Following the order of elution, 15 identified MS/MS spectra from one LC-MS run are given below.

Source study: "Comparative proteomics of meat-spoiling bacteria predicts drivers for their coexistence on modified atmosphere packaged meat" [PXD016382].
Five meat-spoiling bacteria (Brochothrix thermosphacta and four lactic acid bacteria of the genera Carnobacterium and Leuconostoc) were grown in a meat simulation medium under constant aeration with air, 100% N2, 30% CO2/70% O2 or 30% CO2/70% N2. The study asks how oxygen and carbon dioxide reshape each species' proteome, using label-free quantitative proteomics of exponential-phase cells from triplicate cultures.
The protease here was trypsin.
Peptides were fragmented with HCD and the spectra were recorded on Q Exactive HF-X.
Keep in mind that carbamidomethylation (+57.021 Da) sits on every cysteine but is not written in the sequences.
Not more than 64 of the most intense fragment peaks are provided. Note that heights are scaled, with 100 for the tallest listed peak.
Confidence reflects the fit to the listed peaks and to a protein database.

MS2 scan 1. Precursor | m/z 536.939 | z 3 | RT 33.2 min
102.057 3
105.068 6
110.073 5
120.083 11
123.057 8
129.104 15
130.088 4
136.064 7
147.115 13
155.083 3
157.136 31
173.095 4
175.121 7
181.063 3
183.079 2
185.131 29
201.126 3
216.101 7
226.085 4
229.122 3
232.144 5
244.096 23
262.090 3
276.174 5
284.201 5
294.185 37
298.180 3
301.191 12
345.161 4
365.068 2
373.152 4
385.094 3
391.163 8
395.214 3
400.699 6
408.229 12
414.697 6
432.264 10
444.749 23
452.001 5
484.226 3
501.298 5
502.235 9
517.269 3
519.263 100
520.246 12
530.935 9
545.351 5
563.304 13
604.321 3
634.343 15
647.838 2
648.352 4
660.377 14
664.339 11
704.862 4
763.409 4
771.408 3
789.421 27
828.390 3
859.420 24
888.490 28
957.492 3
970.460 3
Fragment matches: a1 102.057; imm(H) 110.073; imm(F) 120.083; y1-H2O 129.104; y1-NH3 130.088; y1 147.115; a2 173.095; b2-H2O 183.079; y3 301.191; b8-H2O 2+ 414.697; y5 517.269; parent-H2O 3+ 530.935; y11 2+ 604.321; y12 2+ 647.838; y6 664.339; y13 2+ 704.862; y7 763.409; b8-H2O 828.390; y9 957.492
Proposed sequence: EANSHLGHVFTDGPK (prob. 99%)
Monoisotopic mass: 1607.7692 Da
Intensity explained: 18%
Observed mass: 1607.795 Da
Probably mixed in: ALVEDEIKR, charge 2, m/z 536.81; its peaks: y1 175.121; b2 185.131; b3 284.201; y4 545.351; y5 660.377; y6 789.421; y7 888.490

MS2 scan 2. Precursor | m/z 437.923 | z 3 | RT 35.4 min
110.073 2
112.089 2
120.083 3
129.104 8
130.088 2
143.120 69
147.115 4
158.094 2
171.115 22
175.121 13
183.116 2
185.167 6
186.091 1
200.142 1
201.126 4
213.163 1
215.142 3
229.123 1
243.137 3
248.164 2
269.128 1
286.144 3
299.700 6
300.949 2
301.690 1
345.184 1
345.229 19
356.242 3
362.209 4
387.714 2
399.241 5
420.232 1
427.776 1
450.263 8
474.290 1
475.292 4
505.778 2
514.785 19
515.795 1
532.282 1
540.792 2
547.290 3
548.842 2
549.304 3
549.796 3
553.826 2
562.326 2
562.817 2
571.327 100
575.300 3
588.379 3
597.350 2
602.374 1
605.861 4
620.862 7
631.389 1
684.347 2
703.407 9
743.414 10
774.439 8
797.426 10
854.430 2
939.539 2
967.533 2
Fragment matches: imm(R-NH3) 112.089; a2 143.120; y1-NH3 158.094; b2 171.115; y1 175.121; int. VL-CO 185.167; int. VL 213.163; int. LE-CO 215.142; int. LE 243.137; int. DGI 286.144; y3 345.229; int. LER 399.241; y8 2+ 450.263; y9-H2O 2+ 505.778; y9 2+ 514.785; y5 547.290; y10-H2O 2+ 562.326; y10-NH3 2+ 562.817; y10 2+ 571.327; y11 2+ 620.862; y7 743.414; a9 939.539; b9 967.533
Proposed sequence: AVLERPVSDGIR (prob. 99%)
Monoisotopic mass: 1310.7306 Da
Intensity explained: 72%
Observed mass: 1310.747 Da

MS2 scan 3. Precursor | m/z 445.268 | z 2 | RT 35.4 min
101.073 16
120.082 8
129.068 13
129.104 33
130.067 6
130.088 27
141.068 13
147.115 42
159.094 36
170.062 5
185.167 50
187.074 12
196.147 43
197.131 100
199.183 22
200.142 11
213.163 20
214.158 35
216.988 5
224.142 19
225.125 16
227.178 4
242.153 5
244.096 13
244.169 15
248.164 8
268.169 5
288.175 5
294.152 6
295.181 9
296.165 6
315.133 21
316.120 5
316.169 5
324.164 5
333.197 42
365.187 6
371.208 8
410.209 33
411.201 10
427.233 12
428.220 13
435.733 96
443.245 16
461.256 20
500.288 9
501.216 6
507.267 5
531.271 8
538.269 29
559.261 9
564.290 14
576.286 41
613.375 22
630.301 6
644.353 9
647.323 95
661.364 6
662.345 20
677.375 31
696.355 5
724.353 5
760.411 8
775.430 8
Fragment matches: y1-H2O 129.104; y1-NH3 130.088; y1 147.115; a2 185.167; b2 213.163; y2 294.152; y6-CH4SO 500.288; y5 507.267; y6 564.290; y7-CH4SO 613.375; y7 677.375
Proposed sequence: IVLGGGVM(ox)K (prob. 99%)
Monoisotopic mass: 888.5103 Da
Intensity explained: 21%
Observed mass: 888.521 Da
Probably mixed in: QLADQWK, charge 2, m/z 444.74; its peaks: b2 242.153; y2 333.197; b4 428.220; y3 461.256; y4 576.286; y5 647.323; y6 760.411

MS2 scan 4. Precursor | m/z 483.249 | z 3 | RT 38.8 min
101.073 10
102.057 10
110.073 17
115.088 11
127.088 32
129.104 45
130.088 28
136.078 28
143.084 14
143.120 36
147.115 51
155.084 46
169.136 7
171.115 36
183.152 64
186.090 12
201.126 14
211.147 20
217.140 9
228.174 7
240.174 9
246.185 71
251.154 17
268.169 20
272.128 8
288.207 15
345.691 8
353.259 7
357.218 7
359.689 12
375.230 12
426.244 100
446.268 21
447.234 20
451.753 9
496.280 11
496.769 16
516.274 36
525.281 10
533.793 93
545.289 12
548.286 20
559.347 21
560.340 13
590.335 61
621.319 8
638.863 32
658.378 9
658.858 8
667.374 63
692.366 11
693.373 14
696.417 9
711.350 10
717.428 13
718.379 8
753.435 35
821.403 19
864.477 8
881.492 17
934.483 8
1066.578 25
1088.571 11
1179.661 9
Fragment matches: imm(H) 110.073; imm(Y) 136.078; y4 447.234; y5 548.286; y6 711.350
Proposed sequence: NQLHLMYTGNTR (prob. 90%)
Monoisotopic mass: 1446.7038 Da
Intensity explained: 7%
Observed mass: 1446.725 Da

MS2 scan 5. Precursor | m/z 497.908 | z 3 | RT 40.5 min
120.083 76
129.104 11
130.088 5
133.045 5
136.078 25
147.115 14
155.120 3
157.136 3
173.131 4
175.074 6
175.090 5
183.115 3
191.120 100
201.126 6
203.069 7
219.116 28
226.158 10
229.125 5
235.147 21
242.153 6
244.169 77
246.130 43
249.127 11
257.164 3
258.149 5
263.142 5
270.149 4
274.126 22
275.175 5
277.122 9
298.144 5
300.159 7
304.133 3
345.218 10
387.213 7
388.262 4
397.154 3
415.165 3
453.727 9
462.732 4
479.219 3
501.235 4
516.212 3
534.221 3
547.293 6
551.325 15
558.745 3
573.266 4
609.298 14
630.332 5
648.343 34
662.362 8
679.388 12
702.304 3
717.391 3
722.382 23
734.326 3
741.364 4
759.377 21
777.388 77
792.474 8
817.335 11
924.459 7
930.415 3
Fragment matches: imm(C(cam)) 133.045; imm(Y) 136.078; a2 235.147; b2 263.142; y8 2+ 501.235; y9 2+ 558.745; y4 573.266; y5 702.304; y6 817.335; y7 930.415
Proposed sequence: YVIDAIDETHCR (prob. 90%)
Monoisotopic mass: 1490.6824 Da
Intensity explained: 10%
Observed mass: 1490.702 Da

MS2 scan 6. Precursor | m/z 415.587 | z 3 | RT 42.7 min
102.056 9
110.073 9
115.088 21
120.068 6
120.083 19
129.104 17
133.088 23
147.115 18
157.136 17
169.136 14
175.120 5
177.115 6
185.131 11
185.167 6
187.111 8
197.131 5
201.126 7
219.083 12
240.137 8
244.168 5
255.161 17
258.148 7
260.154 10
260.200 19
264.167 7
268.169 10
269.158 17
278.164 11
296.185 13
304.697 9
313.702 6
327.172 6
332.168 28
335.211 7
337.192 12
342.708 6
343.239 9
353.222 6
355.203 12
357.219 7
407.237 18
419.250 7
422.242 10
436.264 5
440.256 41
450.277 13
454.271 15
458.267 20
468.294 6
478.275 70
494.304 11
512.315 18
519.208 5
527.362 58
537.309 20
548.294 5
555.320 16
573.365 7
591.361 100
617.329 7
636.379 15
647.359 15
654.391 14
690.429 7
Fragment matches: a1 102.056; y1-H2O 129.104; y1 147.115; int. LA-CO 157.136; int. PV-CO 169.136; b3-H2O 2+ 177.115; int. LA 185.131; int. PV 197.131; int. LS 201.126; int. AM(ox) 219.083; b2-H2O 240.137; b2 258.148; y2 260.200; b5-H2O 2+ 269.158; b5 2+ 278.164; y5 2+ 296.185; int. LAM(ox) 332.168; a3 343.239; b3-H2O 353.222; y3 407.237; b4-H2O 440.256; b4 458.267; y4 478.275; y9 2+ 494.304; y5-CH4SO 527.362; b5-H2O 537.309; b5 555.320; y5 591.361; b6-H2O 636.379; b6 654.391; y6 690.429
Proposed sequence: EKLSPVLAM(ox)IK (prob. 99%)
Monoisotopic mass: 1243.7210 Da
Intensity explained: 66%
Observed mass: 1243.739 Da

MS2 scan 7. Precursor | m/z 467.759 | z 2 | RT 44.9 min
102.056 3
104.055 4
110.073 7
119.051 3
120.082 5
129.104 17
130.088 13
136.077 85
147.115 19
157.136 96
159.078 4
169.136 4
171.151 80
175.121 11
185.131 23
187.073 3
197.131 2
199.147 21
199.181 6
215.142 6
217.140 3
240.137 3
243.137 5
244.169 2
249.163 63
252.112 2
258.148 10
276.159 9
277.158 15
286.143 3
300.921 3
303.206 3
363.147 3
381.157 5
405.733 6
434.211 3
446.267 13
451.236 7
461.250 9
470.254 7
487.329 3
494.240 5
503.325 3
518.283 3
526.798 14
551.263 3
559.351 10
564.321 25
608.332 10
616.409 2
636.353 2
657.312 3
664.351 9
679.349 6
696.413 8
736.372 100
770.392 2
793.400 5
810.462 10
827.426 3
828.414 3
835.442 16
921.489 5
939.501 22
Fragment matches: imm(E) 102.056; imm(F) 120.082; a2 171.151; y1 175.121; b2 199.147; int. GDI 286.143; y3-NH3 434.211; y3 451.236; y4 564.321; y5 679.349; y6 736.372; y7 835.442
Proposed sequence: VVGDIFER (prob. 99%)
Monoisotopic mass: 933.4920 Da
Intensity explained: 33%
Observed mass: 933.503 Da
Probably mixed in: ALYIENHLGIEK, charge 3, m/z 467.26; its peaks: y1 147.115; b2 185.131; y2 276.159; y4 446.267; y5 559.351; y6 696.413; y7 810.462; y8 939.501

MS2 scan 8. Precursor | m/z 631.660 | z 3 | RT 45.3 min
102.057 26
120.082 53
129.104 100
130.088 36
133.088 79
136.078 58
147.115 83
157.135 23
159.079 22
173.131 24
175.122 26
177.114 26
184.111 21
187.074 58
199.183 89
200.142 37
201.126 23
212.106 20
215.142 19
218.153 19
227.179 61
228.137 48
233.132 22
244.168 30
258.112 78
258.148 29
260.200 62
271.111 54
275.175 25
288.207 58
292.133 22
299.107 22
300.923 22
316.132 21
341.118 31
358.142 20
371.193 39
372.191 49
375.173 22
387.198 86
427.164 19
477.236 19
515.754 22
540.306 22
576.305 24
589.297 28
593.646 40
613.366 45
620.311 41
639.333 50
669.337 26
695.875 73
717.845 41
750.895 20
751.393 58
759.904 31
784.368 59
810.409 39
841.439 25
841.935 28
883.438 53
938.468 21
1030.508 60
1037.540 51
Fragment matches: imm(E) 102.057; y1-H2O 129.104; y1-NH3 130.088; imm(Y) 136.078; y1 147.115; a2 184.111; b2 212.106; y2-NH3 258.148; y2 275.175; b3-NH3 358.142; b3 375.173; y14 3+ 593.646; y10 2+ 639.333; y11 2+ 695.875; y12-H2O 2+ 750.895; y12-NH3 2+ 751.393; y12 2+ 759.904; y13 2+ 841.439; y13 2+ M+1 841.935
Proposed sequence: NPYQLTCEEEKLIQK (prob. 90%)
Monoisotopic mass: 1891.9350 Da
Intensity explained: 30%
Observed mass: 1891.958 Da
Probably mixed in: IIVQSFVGGTDK, charge 2, m/z 632.36; its peaks: b2 227.179; y5 477.236; y6 576.305; y8 810.409; y9 938.468; y10 1037.540

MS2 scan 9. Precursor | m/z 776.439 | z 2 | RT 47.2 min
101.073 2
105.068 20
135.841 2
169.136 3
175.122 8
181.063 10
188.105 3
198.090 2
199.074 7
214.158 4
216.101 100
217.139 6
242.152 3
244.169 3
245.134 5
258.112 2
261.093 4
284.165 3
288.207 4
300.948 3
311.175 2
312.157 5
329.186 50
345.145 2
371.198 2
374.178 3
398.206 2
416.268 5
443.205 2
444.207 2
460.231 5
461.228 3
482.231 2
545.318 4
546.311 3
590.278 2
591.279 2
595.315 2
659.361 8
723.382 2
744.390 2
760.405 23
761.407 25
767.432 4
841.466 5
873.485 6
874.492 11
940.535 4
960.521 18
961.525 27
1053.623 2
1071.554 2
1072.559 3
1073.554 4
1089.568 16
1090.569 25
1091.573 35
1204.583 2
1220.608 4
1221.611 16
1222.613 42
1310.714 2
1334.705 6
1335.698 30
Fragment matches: a1 101.073; a2 214.158; b2 242.152; y2 244.169; b3 371.198; b4-NH3 482.231; b5-NH3 595.315; parent-H2O 2+ 767.432; y7 841.466; y8 940.535; y9 1053.623; y11 1310.714
Proposed sequence: QLEQLVNQLNQPK (prob. 90%)
Monoisotopic mass: 1550.8417 Da
Intensity explained: 6%
Observed mass: 1550.863 Da
Probably mixed in: SQLMESITNEQLR, charge 2, m/z 774.90; its peaks: y1 175.122; b2 216.101; y2 288.207; b3 329.186; y3 416.268; b4 460.231; y5 659.361; y6 760.405; y8 960.521; y9 1089.568; y10 1220.608

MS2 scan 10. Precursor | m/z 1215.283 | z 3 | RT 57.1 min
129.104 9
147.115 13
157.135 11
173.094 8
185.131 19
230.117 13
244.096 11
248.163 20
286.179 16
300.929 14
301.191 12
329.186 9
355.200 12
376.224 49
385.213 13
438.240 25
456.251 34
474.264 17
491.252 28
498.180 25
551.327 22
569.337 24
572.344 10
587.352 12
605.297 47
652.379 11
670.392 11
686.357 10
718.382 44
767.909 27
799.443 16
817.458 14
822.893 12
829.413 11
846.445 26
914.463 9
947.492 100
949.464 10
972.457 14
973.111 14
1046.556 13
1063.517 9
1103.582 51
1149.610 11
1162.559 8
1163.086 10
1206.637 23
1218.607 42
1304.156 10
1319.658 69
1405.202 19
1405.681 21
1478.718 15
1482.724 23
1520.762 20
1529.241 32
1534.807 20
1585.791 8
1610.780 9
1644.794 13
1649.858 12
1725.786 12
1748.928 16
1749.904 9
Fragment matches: y1-H2O 129.104; y1 147.115; a2 157.135; int. AT 173.094; b2 185.131; int. TQ 230.117; int. DQ 244.096; y2 248.163; b3 286.179; y3-H2O 301.191; int. VTQ 329.186; b4-H2O 355.200; y4 376.224; int. VGLD 385.213; b5-H2O 456.251; b5 474.264; y5 491.252; b6-H2O 569.337; b6 587.352; y6 605.297; b7-H2O 670.392; y7 718.382; b8-H2O 817.458; y8-NH3 829.413; y8 846.445; y9 947.492; y10 1046.556; y11 1103.582; b22 2+ 1163.086; y12 1218.607; y25 2+ 1304.156; y13 1319.658; y27 2+ 1405.202; y28 2+ 1478.718; y14 1482.724; y29 2+ 1529.241; y30 2+ 1585.791; y15 1610.780; b16 1649.858; b17 1748.928
Proposed sequence: LATSTITFSDGANKLEVGLDQYTDGVTQLNDGATK (prob. 99%)
Monoisotopic mass: 3642.7901 Da
Intensity explained: 71%
Observed mass: 3642.827 Da

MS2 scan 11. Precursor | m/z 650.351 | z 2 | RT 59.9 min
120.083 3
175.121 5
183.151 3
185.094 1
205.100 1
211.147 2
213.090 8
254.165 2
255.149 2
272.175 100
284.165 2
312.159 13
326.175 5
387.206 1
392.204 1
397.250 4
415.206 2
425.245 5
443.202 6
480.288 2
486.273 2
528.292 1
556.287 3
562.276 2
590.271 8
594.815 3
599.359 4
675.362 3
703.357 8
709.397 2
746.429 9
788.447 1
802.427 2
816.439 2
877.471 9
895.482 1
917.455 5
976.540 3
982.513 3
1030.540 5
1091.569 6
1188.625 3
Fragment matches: imm(F) 120.083; b2 205.100; b4-H2O 387.206; y6 709.397; y7-H2O 877.471; y7 895.482; y8 982.513
Proposed sequence: FGISWSFNLTK (prob. 90%)
Monoisotopic mass: 1298.6659 Da
Intensity explained: 8%
Observed mass: 1298.687 Da

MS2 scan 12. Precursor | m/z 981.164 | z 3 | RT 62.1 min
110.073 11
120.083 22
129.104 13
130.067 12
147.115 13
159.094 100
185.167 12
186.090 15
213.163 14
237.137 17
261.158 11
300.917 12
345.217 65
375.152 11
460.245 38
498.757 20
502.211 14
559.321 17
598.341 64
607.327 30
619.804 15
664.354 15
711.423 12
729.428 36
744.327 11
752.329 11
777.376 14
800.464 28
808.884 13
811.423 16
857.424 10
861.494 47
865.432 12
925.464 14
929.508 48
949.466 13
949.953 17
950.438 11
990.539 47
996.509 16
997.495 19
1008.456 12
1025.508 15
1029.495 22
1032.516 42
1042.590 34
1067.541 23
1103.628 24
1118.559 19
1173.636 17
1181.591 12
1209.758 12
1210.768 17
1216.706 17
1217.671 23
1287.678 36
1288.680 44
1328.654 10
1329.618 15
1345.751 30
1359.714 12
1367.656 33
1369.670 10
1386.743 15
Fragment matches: imm(H) 110.073; imm(F) 120.083; y1-H2O 129.104; y1 147.115; imm(W) 159.094; y3 345.217; y4 460.245; b10 2+ 498.757; y5 559.321; b6 607.327; b13 2+ 619.804; b7 664.354; y7-H2O 711.423; y7 729.428; b15 2+ 777.376; y8 800.464; b8 811.423; b9 925.464; y9 929.508; b10 996.509; b11 1067.541; b12 1181.591; b14 1367.656
Proposed sequence: HADLGIGFNAANGEWVNM(ox)VEAGIVDPTK (prob. 90%)
Monoisotopic mass: 2940.4076 Da
Intensity explained: 43%
Observed mass: 2940.470 Da
Probably mixed in: INNCIELIEPSIEFLR, charge 2, m/z 980.53; its peaks: y7 861.494; y8 990.539; y9 1103.628; y10 1216.706; y11 1345.751

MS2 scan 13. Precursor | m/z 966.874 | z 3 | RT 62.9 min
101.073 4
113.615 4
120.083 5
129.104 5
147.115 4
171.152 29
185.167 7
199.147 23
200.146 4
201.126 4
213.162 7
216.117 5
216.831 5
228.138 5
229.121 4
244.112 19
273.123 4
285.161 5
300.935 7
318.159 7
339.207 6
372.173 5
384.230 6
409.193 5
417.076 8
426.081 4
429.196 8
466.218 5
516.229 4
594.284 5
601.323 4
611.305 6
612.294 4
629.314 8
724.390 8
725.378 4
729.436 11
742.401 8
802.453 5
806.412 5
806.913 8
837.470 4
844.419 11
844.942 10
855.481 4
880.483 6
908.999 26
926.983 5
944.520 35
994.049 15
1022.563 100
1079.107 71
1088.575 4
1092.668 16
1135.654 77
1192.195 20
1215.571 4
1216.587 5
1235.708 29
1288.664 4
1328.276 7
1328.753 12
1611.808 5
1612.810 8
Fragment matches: imm(Q) 101.073; imm(F) 120.083; int. LV-CO 185.167; int. SI 201.126; int. LV 213.162; a2 216.117; int. GVA 228.138; b2 244.112; int. GQS 273.123; int. GVAG 285.161; int. WGQ 372.173; b4 429.196; b5 516.229; b6-H2O 611.305; b6-NH3 612.294; b6 629.314; b7-H2O 724.390; b7-NH3 725.378; b7 742.401; b8-H2O 837.470; b8 855.481; y16 2+ 880.483; y17 2+ 908.999; y18 2+ 944.520; y19 2+ 994.049; y20 2+ 1022.563; y21 2+ 1079.107; y22 2+ 1135.654; y23 2+ 1192.195; y24 2+ 1235.708
Proposed sequence: GWGQSIIIGVAGAGQEISTRPFQLVTGR (prob. 90%)
Monoisotopic mass: 2897.5512 Da
Intensity explained: 66%
Observed mass: 2897.600 Da

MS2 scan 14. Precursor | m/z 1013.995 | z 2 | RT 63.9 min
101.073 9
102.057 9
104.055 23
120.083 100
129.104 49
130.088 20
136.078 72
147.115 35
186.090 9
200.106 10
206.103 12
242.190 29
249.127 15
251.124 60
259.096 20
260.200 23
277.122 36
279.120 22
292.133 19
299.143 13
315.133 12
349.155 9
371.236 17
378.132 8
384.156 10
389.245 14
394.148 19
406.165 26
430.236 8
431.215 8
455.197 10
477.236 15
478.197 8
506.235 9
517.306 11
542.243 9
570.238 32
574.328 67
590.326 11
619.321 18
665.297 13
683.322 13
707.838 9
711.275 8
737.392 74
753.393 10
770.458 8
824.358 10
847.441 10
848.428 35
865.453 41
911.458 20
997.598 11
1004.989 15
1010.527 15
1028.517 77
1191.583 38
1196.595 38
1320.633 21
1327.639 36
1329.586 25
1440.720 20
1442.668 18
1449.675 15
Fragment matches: a1 101.073; imm(E) 102.057; imm(M) 104.055; y1-H2O 129.104; y1-NH3 130.088; imm(Y) 136.078; y1 147.115; b2 200.106; b4-NH3 384.156; int. WLM 431.215; y4 477.236; b5-NH3 570.238; y5 590.326; b6-NH3 683.322; y6 753.393; y8 911.458; parent-H2O 2+ 1004.989; y9 1010.527; y11 1196.595; y12 1327.639; y13 1440.720
Proposed sequence: QASNWLMGEVSAYLNSEK (prob. 99%)
Monoisotopic mass: 2025.9466 Da
Intensity explained: 32%
Observed mass: 2025.975 Da

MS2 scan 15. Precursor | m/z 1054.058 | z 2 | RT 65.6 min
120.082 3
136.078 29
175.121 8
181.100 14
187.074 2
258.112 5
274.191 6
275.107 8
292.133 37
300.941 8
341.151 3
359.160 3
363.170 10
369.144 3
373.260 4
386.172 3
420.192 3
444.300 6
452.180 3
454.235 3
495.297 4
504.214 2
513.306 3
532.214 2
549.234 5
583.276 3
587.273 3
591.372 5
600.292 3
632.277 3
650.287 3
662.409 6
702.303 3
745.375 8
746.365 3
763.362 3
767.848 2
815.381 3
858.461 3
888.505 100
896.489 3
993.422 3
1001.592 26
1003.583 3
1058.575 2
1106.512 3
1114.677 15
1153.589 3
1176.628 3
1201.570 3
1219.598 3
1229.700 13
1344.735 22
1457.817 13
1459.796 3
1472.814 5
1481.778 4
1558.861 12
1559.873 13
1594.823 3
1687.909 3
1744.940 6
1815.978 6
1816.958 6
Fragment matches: imm(F) 120.082; imm(Y) 136.078; y1 175.121; int. GE 187.074; int. AGE 258.112; y2 274.191; b2-NH3 275.107; b2 292.133; int. AGET 359.160; b3 363.170; y3 373.260; int. QAGE 386.172; b4 420.192; y4 444.300; b5-NH3 532.214; b5 549.234; y5 591.372; b6-H2O 632.277; b6 650.287; y6 662.409; b7 763.362; y8 888.505; b9 993.422; y9 1001.592; b10 1106.512; y10 1114.677; b11 1219.598; y11 1229.700; y12 1344.735; y13 1457.817; y14 1558.861; y14 M+1 1559.873; y15 1687.909; y16 1744.940; y17 1815.978
Proposed sequence: YQAGETLDDLLPEAFAVVR (prob. 99%)
Monoisotopic mass: 2106.0633 Da
Intensity explained: 78%
Observed mass: 2106.101 Da